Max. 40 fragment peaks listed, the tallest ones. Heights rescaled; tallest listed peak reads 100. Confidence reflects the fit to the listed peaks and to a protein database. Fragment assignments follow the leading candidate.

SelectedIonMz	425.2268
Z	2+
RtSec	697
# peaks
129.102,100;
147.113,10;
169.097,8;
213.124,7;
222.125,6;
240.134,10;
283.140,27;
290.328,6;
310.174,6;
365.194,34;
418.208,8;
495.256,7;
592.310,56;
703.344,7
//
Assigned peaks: 147.11 is y1 | 310.17 is y2 | 495.26 is y4 | 592.31 is y5 | 703.34 is b6 | 129.10 is y1-H2O | 240.13 is b2-H2O | 283.14 is internal PAN
Potential peptides: {"KEPANYK": "very high"}
Modified residues: none
Elemental formula: C38H60N10O12
Bond coverage: 4 of 6
Precursor neutral mass: 848.439 Da
Termini: one end was not made by the enzyme
Order not shown by the fragments: K1-E2, A4-N5

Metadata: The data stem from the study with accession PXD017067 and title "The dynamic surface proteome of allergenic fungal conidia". Conditions of this sample: material: resting conidia. Enzymatic digestion was performed using trypsin. MS instrument: Q Exactive.